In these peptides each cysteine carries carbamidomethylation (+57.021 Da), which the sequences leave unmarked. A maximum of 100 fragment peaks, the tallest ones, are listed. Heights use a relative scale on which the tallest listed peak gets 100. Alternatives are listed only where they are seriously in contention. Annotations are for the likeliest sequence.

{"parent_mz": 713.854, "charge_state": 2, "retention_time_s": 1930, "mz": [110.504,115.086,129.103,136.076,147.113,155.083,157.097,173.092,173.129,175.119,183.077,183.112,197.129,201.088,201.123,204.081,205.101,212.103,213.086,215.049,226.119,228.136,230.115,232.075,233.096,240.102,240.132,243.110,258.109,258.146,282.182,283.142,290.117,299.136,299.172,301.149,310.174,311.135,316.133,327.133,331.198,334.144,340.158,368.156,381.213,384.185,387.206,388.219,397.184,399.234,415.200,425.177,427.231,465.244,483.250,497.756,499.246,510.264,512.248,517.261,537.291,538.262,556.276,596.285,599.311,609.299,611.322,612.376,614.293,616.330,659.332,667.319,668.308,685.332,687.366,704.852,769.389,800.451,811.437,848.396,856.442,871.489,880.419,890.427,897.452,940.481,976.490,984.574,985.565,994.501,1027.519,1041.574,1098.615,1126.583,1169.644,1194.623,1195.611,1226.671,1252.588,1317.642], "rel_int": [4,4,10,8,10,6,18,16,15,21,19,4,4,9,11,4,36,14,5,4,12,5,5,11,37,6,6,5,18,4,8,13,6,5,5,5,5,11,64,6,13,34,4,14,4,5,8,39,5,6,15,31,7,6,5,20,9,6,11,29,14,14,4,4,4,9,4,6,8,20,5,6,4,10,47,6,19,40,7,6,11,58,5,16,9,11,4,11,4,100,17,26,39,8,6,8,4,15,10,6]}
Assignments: [(147.11, "y1"), (310.17, "y2"), (381.21, "y3"), (512.25, "y4"), (611.32, "y5"), (769.39, "y7"), (897.45, "y8"), (994.50, "y9"), (497.76, "y9++"), (1194.62, "y11"), (233.10, "b2"), (334.14, "b3"), (129.10, "y1-H2O"), (880.42, "y8-NH3"), (976.49, "y9-H2O"), (316.13, "b3-H2O"), (415.20, "b4-H2O"), (205.10, "a2"), (704.85, "parent-H2O++"), (258.15, "GTV internal"), (283.14, "PQG internal"), (614.29, "PQGTVM internal"), (136.08, "immonium Y")]
Putative peptide: TMTVPQGTVMAYK
Certainty: 99%
Mods: none
Formula: C62H103N15O19S2
Calculated mass: 1425.6996 Da
Backbone bonds with an ion: 10 of 12
Taxon: Bos taurus
Order not fixed by the main ion series: T1-M2, G7-T8
Likely interfering peptide: EAGAGGLAIAVEGPSK (2+, m/z 713.88): b2 201.09, b3 258.11, y3 331.20, y4 388.22, y5 517.26, b7 556.28, y6 616.33, y7 687.37, y8 800.45, b10 811.44, y9 871.49, y10 984.57, y12 1098.62, y14 1226.67

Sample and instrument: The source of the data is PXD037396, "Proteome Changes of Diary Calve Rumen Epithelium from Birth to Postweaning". Source organism: Bos taurus. Conditions of this sample: strain: Holstein; material: rumen epithelium. The proteins underwent trypsin digestion. Mass spectrometer: Q Exactive HF. Fragmentation method: HCD.